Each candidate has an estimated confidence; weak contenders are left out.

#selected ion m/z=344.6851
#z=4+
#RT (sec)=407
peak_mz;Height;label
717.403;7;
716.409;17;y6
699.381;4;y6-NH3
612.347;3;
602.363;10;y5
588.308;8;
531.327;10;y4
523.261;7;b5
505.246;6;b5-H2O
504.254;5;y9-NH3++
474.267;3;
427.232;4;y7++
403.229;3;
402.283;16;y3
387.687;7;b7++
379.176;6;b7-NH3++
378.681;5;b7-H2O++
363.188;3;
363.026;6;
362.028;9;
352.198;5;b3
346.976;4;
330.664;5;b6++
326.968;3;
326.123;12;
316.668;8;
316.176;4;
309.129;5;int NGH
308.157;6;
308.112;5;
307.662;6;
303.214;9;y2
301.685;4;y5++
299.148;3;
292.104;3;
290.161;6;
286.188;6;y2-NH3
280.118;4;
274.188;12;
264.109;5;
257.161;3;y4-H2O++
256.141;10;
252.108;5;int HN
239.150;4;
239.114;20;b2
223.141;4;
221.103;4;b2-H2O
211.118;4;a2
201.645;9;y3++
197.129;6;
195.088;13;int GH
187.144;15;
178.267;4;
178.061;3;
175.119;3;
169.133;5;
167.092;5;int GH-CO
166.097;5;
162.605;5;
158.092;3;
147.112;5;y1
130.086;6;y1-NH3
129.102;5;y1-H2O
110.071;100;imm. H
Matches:
1. HTINGHNAEVRK, probability 0.99
Monoisotopic mass: 1374.7116 Da | Precursor mass error: -0.3 ppm | Matched intensity: 62% | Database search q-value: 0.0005 | Protein match: Heterogeneous nuclear ribonucleoproteins A2/B1 (HNRNPA2B1, P22626) | Protein's organism: Homo sapiens | Order not shown by the fragments: H1-T2, N4-G5

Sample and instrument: Taxon: Homo sapiens. Sample conditions: clinical group: acute myeloid leukemia; extract: HLA-bound peptides (immunoprecipitation). Proteolytic digestion was not part of the sample preparation. The experiment used HCD for fragmentation.